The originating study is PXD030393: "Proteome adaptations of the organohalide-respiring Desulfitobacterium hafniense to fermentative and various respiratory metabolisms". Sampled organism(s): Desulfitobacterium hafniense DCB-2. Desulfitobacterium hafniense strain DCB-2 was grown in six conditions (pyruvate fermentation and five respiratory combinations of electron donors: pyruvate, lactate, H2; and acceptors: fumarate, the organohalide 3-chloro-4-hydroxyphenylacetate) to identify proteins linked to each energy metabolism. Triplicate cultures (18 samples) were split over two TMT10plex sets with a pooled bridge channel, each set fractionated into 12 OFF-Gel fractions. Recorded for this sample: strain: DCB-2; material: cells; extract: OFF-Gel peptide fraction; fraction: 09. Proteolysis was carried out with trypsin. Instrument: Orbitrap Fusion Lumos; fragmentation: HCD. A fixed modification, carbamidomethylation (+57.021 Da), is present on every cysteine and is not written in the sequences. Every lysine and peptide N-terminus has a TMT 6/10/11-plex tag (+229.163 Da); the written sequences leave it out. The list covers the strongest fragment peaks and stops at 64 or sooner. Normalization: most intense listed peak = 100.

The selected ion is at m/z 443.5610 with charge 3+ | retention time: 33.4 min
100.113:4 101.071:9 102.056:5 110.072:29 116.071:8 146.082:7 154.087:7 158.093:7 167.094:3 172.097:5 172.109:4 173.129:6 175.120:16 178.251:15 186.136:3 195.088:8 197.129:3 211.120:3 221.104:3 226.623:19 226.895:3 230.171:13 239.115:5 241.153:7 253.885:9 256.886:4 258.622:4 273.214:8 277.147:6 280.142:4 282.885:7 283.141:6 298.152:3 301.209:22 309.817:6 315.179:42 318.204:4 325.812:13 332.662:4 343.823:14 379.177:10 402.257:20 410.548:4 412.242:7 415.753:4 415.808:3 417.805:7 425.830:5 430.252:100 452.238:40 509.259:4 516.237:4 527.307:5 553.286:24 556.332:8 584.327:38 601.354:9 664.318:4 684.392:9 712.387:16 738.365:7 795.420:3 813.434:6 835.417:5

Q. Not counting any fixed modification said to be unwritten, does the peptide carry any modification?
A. Yes, it bears oxidation on M9.

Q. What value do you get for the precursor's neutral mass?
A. 1327.661 Da = 3 × (m/z − 1.00728).

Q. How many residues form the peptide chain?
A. Residues: 10.

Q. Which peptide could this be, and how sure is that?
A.
  AEPGQTHGM(+15.99)R, probability 0.99

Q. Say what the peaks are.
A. 430.252 [b2] | 315.179 [y3-CH4SO] | 452.238 [y4-CH4SO] | 584.327 [b4] | 110.072 [imm H] | 553.286 [y5-CH4SO] | 301.209 [b1] | 402.257 [a2] | 226.623 [y4-CH4SO++] | 175.120 [y1] | 712.387 [b5] | 230.171 [whole tag] | 379.177 [y3] | 101.071 [imm Q] | 684.392 [a5] | 556.332 [a4] | 195.088 [int HG] | 273.214 [a1] | 412.242 [b2-H2O] | 738.365 [y7-CH4SO] | 158.093 [y1-NH3] | 813.434 [b6] | 283.141 [int PGQ] | 239.115 [int TH] | 527.307 [b3] | 102.056 [imm E] | 835.417 [y8-CH4SO] | 258.622 [y4++] | 516.237 [y4] | 221.104 [int TH-H2O] | 795.420 [b6-H2O] | 211.120 [int TH-CO] | 167.094 [int HG-CO]

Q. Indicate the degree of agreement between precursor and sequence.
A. The calculated m/z equals 443.5575; accordingly, the error equals +8.0 ppm.

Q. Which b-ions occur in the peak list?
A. b1, b2, b3, b4, b5 and b6.

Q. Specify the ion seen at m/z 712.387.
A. Ion: b5. m/z: 712.387. Corresponds to the first 5 residues (AEPGQ), charge 1+.

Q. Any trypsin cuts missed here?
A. The peptide contains none.